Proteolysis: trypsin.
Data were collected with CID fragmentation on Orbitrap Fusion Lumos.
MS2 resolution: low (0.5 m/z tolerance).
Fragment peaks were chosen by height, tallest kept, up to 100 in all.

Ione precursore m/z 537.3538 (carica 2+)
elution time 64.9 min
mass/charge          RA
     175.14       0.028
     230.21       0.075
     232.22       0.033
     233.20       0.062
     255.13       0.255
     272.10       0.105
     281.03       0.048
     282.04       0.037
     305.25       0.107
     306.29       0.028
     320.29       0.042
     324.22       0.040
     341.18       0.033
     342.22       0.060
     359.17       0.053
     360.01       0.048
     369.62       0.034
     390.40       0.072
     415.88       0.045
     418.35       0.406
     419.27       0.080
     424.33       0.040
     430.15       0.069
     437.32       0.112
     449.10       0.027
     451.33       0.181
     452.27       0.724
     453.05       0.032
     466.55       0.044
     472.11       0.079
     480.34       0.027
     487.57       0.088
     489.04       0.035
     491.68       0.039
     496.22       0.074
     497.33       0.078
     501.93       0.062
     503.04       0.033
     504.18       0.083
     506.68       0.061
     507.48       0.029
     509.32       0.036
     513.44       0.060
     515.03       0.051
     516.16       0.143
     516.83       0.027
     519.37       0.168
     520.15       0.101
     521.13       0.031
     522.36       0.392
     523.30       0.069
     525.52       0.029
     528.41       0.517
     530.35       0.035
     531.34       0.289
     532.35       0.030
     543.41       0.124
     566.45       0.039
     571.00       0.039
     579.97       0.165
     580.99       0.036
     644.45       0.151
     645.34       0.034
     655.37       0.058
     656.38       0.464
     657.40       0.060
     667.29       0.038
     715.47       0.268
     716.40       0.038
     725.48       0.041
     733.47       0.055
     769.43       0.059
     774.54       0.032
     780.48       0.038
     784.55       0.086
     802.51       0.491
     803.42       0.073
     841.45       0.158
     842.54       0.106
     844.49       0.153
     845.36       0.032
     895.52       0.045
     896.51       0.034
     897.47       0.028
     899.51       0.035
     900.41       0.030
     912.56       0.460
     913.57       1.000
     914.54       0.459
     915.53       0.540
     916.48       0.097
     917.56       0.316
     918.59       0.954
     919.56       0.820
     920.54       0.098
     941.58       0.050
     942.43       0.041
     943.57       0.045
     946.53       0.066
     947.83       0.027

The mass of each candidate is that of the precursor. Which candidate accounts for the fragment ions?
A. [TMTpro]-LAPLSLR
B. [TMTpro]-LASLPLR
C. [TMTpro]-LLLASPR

[TMTpro]-LLLASPR, candidate C.

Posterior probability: 0.99
Annotated peaks: [(175.14, "y1"), (255.13, "y2-NH3"), (272.10, "y2"), (341.18, "y3-H2O"), (359.17, "y3"), (418.35, "b1"), (419.27, "b1 M+1"), (430.15, "y4"), (513.44, "b2-H2O"), (528.41, "precursor-H2O^2"), (531.34, "b2"), (532.35, "b2 M+1"), (543.41, "y5"), (644.45, "b3"), (645.34, "b3 M+1"), (656.38, "y6"), (657.40, "y6 M+1"), (715.47, "b4"), (716.40, "b4 M+1"), (784.55, "b5-H2O"), (802.51, "b5"), (803.42, "b5 M+1"), (899.51, "b6")]